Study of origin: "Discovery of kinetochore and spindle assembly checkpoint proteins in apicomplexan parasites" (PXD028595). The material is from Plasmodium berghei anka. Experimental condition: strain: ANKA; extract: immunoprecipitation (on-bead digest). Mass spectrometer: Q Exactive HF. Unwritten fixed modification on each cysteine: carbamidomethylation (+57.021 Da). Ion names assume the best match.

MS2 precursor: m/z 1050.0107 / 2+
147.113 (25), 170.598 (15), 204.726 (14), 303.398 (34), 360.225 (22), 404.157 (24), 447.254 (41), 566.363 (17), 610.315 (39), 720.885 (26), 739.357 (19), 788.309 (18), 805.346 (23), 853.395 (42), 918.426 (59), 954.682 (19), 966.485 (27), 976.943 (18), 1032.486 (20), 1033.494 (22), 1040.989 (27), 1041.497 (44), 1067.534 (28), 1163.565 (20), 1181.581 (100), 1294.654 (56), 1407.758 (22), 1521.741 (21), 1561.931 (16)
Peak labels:
147.113  y(1)
360.225  y(3)
404.157  b(3)
447.254  y(4)
610.315  y(5)
739.357  y(6)
788.309  b(7)-NH3
805.346  b(7)
853.395  y(7)
918.426  b(8)
966.485  y(8)
976.943  b(17)^2
1032.486  b(9)
1033.494  b(9)+i
1040.989  precursor-H2O^2
1041.497  precursor-NH3^2
1067.534  y(9)
1163.565  y(10)-H2O
1181.581  y(10)
1294.654  y(11)
1407.758  y(12)
Interpretation: KCDSSNLINTLNEYSNVK (0.99)
Mods: only the fixed ones | Monoisotopic mass: 2098.0001 Da | Error: +3.2 ppm | Explained intensity: 81% | Observed mass: 2098.007 Da | Stretches of unproven order: K1-D3, S4-N6, N16-V17